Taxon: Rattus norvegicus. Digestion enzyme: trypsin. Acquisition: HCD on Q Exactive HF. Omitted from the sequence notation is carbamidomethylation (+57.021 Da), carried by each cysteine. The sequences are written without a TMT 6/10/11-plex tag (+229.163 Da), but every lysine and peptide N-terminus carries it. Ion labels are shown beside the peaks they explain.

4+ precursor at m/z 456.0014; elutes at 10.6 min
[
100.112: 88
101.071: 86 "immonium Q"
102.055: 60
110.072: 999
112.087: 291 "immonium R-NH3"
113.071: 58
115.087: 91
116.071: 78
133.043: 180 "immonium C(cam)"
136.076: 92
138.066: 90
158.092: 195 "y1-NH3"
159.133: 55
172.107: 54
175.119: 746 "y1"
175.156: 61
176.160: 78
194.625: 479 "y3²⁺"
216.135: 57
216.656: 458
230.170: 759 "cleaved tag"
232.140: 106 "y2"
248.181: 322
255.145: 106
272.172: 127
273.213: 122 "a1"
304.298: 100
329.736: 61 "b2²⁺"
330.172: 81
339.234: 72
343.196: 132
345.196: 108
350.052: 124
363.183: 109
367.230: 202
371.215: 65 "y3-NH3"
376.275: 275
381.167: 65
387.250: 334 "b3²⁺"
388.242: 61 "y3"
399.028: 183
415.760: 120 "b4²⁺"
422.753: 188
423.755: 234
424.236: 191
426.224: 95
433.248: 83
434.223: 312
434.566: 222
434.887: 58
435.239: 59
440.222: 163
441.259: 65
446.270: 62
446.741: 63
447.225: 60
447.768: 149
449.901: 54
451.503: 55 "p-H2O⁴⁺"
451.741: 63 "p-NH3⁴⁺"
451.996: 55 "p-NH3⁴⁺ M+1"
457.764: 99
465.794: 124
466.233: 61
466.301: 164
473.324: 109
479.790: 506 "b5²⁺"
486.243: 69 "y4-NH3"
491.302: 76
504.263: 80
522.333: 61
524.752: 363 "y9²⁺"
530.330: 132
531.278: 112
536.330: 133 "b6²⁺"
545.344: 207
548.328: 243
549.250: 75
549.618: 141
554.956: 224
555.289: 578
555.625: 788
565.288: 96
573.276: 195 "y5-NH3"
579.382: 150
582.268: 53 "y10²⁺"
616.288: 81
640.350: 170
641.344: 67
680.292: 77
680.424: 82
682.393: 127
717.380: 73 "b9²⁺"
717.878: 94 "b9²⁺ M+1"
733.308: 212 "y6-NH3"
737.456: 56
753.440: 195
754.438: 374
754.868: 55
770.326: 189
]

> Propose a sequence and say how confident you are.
{"AKDGQICSDRGR": 0.99}

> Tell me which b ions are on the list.
b2, b3, b4, b5, b6 and b9.

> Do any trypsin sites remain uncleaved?
Uncut after K2 and R10; total 2.

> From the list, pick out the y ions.
y1, y2, y3, y9 and y10.

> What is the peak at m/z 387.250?
The ion at m/z 387.250 is b3²⁺, corresponding to the first 3 residues (AKD), charge 2+.